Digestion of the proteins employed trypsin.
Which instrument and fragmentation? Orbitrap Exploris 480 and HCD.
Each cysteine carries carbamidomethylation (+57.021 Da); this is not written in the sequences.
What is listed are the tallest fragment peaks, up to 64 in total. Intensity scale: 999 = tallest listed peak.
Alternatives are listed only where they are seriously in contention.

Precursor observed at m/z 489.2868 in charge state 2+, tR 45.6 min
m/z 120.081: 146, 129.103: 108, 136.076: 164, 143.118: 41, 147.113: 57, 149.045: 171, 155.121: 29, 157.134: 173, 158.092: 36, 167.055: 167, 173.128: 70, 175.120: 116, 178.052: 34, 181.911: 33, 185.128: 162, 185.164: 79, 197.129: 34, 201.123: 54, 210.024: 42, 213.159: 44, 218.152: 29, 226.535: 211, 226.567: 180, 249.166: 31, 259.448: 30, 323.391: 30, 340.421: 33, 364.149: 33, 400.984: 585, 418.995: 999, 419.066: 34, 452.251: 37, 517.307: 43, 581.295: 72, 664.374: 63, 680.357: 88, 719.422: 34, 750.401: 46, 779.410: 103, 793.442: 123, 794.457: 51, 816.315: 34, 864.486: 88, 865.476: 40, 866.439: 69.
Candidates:
#1 LALVEAYAK (confidence 50%)
#2 IALVEAYAK (confidence 50%)
The sequence fits with Ile and with Leu.
Neutral mass: 976.559 Da
Peak identities (first sequence):
  147.113 y1
  218.152 y2
  452.251 y4
  581.295 y5
  680.357 y6
  793.442 y7
  864.486 y8
  185.128 b2
  129.103 y1-H2O
  201.123 y2-NH3
  157.134 a2
  364.149 int(EAY)
  136.076 imm Y